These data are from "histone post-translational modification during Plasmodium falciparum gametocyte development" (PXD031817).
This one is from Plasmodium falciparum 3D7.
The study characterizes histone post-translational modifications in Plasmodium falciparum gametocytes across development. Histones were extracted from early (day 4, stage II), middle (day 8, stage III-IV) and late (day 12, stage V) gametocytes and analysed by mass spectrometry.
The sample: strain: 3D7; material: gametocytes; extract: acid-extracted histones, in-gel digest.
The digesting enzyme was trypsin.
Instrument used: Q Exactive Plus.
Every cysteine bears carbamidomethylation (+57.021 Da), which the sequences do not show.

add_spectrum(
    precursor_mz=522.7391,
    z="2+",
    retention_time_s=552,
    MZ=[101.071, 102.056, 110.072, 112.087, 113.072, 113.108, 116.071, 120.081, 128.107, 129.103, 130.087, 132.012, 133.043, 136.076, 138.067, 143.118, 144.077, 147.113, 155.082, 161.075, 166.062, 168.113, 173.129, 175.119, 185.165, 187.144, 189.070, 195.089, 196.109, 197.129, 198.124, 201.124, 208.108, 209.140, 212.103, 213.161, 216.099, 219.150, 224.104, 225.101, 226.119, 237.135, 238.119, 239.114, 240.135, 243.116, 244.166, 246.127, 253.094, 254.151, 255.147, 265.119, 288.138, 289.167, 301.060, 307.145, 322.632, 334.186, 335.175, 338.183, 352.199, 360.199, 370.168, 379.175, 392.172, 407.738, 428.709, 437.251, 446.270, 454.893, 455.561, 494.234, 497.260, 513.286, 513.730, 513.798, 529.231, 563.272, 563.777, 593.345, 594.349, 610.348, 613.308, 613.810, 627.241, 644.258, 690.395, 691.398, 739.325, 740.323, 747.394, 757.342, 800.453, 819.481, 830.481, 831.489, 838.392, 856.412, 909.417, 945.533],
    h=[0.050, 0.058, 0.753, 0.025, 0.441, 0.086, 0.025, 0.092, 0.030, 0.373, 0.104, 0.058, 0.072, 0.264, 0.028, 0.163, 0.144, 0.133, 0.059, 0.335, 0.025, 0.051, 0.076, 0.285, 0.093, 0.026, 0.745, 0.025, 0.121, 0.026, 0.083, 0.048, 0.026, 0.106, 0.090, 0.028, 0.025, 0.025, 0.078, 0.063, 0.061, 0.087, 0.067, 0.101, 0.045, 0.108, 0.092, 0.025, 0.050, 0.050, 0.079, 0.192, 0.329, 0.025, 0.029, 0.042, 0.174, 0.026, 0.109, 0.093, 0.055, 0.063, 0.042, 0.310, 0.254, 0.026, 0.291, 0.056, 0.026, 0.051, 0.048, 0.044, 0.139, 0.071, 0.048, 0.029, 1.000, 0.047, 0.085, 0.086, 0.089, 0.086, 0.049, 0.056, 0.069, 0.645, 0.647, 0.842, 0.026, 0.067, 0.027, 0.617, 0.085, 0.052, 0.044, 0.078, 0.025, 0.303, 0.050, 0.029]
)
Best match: GMVLDHGCR (0.99)
Mass error: -0.4 ppm
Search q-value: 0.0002
Species: Plasmodium falciparum
Observed mass: 1043.464 Da
Peak assignments: 110.072 = H immonium, 112.087 = R-NH3 immonium, 133.043 = C(cam) immonium, 161.075 = a2, 175.119 = y1, 185.165 = internal VL-CO, 189.070 = b2, 195.089 = internal HG, 213.161 = internal VL, 225.101 = internal DH-CO, 253.094 = internal DH, 265.119 = y4++, 288.138 = b3, 322.632 = y5++, 370.168 = y6-H2O++, 379.175 = y6++, 392.172 = y3, 428.709 = y7++, 494.234 = y8++, 513.730 = parent-H2O++, 529.231 = y4, 644.258 = y5, 739.325 = y6-H2O, 740.323 = y6-NH3, 757.342 = y6, 856.412 = y7